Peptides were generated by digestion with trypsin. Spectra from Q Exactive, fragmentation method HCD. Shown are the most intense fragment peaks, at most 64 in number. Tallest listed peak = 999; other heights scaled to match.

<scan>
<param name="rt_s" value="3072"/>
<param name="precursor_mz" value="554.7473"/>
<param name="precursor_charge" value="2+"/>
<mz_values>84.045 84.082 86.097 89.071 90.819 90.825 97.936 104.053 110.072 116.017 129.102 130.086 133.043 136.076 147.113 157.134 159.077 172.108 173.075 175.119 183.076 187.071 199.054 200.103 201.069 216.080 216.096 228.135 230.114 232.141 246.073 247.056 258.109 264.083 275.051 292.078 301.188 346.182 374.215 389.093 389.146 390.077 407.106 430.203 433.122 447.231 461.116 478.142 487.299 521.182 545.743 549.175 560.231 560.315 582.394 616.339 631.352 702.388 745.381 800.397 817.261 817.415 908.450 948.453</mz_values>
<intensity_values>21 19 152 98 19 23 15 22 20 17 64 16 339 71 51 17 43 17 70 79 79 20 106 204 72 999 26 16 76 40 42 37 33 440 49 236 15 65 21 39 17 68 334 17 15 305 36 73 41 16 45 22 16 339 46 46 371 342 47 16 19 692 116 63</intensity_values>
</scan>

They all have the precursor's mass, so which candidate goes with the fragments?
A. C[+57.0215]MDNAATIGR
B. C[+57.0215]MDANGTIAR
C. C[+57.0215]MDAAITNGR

C; C[+57.0215]MDAAITNGR.

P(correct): 99%
Peak identities: immonium L/I (86.10) | immonium M (104.05) | a1 (133.04) | internal DA-CO (159.08) | y1 (175.12) | internal DA (187.07) | internal TN (216.10) | y2 (232.14) | internal DAA (258.11) | a2 (264.08) | b2 (292.08) | y3 (346.18) | b3-H2O (389.09) | internal MDAA (389.15) | b3 (407.11) | y4-NH3 (430.20) | y4 (447.23) | b4 (478.14) | a5 (521.18) | prec-H2O^2+ (545.74) | b5 (549.18) | y5 (560.32) | y6 (631.35) | y7 (702.39) | y8 (817.42) | y9 (948.45)
Probably co-isolated: AQYEEIAQR/2 at m/z 554.28, with b2 (200.10) | y3 (374.22) | y4 (487.30) | y5 (616.34) | y6 (745.38) | y7 (908.45)